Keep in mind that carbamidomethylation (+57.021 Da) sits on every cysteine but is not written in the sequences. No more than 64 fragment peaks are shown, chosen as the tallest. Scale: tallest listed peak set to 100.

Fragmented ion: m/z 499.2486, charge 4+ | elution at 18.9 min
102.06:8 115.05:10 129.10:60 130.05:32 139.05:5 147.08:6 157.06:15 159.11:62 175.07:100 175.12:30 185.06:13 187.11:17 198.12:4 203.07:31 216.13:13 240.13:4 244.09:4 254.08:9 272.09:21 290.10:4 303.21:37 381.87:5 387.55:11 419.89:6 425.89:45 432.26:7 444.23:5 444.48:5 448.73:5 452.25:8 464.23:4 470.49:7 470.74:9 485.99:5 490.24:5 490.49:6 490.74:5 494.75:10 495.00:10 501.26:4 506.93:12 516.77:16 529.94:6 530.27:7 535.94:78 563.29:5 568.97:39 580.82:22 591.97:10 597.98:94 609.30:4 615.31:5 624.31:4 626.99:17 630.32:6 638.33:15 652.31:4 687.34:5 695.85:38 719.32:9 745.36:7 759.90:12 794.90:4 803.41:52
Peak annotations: 175.07 = a2, 597.98 = y15 3+, 535.94 = y13 3+, 159.11 = SV-CO internal, 803.41 = y13 2+, 425.89 = y10 3+, 568.97 = y14 3+, 695.85 = y11 2+, 303.21 = y2, 203.07 = b2, 175.12 = y1, 580.82 = y9 2+, 272.09 = b3-H2O, 626.99 = y16 3+, 187.11 = SV internal, 516.77 = y8 2+, 638.33 = y10 2+, 185.06 = b2-H2O, 216.13 = SK internal, 759.90 = y12 2+, 506.93 = y12 3+, 387.55 = y9 3+, 495.00 = p-NH3 4+, 494.75 = p-H2O 4+, 719.32 = b7, 470.74 = y16 4+ iso1, 102.06 = Imm-E, 452.25 = y7 2+, 470.49 = y16 4+, 432.26 = y3, 687.34 = y11-NH3 2+, 448.73 = y15 4+, 198.12 = SK-H2O internal, 464.23 = y11 3+, 290.10 = b3, 794.90 = y13-NH3 2+
Proposed peptide: DSSVSKDDKERESVEKR 99%
Mods: none
Formula: C79H136N26O34
Error: -3.0 ppm
Share of listed intensity explained: 78%
Cleavages seen: 13 of 16
Measured neutral mass: 1992.965 Da
Residues the ladder does not order: R11-V14

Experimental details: Taxonomy: Homo sapiens. Recorded for this sample: method: strong cation exchange fractionation; extract: strong cation exchange peptide fraction; fraction: SCX fraction 5. Protein cleavage by trypsin. Fragment ions were generated by HCD.